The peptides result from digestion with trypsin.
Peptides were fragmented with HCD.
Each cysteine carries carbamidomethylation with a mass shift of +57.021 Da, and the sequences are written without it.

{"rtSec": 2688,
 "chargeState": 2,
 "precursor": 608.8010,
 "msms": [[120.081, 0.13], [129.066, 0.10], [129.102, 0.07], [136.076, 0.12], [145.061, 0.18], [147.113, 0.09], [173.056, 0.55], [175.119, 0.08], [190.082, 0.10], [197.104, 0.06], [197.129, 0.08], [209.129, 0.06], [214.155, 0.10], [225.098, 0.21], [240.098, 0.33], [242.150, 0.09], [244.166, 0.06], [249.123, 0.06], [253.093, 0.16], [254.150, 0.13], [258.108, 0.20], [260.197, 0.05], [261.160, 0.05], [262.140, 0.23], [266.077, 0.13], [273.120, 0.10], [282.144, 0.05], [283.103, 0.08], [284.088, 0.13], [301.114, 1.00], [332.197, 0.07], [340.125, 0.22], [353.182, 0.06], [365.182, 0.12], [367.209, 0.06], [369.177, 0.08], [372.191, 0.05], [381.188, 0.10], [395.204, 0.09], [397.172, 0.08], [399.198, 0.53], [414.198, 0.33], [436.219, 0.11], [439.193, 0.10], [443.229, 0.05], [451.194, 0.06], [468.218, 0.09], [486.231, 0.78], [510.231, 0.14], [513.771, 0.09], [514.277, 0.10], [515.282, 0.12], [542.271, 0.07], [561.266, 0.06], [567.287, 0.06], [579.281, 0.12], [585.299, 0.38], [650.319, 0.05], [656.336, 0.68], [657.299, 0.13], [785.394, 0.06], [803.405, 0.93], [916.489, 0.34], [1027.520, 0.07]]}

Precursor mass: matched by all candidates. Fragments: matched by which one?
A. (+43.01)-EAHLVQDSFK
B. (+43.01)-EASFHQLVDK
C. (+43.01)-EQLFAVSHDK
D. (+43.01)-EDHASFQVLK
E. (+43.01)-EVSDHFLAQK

C ((+43.01)-EQLFAVSHDK). A count of matched b and y ions gives 2 for A, 3 for B, 12 for C, 3 for D and 2 for E.

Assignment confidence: near certain
Assigned peaks:
  147.113 y(1)
  262.140 y(2)
  399.198 y(3)
  486.231 y(4)
  585.299 y(5)
  656.336 y(6)
  803.405 y(7)
  916.489 y(8)
  173.056 b(1)
  301.114 b(2)
  414.198 b(3)
  561.266 b(4)
  129.102 y(1)-H2O
  381.188 y(3)-H2O
  468.218 y(4)-H2O
  567.287 y(5)-H2O
  785.394 y(7)-H2O
  1027.520 y(9)-NH3
  513.771 y(9)-H2O++
  283.103 b(2)-H2O
  284.088 b(2)-NH3
  397.172 b(3)-NH3
  145.061 a(1)
  273.120 a(2)
  197.104 internal SH-CO
  214.155 internal QL-CO
  225.098 internal SH
  242.150 internal QL
  253.093 internal HD
  261.160 internal LF
  332.197 internal LFA
  340.125 internal SHD
  395.204 internal AVSH
  439.193 internal VSHD
  120.081 immonium F
  514.277 y(9)-H2O++ iso1